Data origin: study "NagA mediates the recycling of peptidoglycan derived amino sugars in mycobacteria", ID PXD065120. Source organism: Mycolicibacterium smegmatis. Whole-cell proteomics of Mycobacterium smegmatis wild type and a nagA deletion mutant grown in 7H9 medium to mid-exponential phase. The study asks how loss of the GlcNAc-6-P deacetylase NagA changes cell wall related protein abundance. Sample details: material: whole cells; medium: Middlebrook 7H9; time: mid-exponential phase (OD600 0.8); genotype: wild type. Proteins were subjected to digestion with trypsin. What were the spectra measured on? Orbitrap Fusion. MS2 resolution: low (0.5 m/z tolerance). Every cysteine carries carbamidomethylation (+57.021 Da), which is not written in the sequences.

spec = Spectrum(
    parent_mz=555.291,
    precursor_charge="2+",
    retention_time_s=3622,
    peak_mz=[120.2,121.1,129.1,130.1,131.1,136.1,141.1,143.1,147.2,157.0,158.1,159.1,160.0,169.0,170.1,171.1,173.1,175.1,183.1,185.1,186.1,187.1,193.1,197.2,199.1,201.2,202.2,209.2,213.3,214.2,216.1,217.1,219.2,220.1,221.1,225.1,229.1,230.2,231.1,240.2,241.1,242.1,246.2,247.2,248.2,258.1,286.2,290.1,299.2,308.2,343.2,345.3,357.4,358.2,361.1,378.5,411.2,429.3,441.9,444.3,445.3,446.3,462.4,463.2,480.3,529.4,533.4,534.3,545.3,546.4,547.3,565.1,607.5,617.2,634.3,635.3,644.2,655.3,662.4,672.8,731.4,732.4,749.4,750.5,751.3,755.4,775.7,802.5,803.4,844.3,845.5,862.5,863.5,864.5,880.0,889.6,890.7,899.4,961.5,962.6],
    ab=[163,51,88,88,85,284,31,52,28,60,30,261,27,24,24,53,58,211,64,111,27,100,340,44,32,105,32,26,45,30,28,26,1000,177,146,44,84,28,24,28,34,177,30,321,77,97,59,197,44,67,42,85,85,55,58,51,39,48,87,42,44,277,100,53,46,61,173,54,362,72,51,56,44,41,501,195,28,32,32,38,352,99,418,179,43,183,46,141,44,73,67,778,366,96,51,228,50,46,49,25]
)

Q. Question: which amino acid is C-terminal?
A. R, arginine.

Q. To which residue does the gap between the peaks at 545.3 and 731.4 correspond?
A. Gap: 186.1 | Match: tryptophan (W) | Residue mass: 186.1

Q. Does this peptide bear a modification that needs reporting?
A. The answer is no.

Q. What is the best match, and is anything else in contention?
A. GYSAWVTGIR, almost certain, 99%

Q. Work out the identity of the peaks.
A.
136.1  immonium Y
159.1  immonium W
175.1  y1
193.1  a2
221.1  b2
290.1  b3-H2O
308.2  b3
345.3  y3
357.4  y6-H2O++
361.1  b4-H2O
429.3  y4-NH3
446.3  y4
545.3  y5
731.4  y6
732.4  y6 isotope
802.5  y7
803.4  y7 isotope
889.6  y8
890.7  y8 isotope

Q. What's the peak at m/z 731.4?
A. The peak at m/z 731.4 is the ion y6, which here means the last 6 residues (WVTGIR), charge 1+.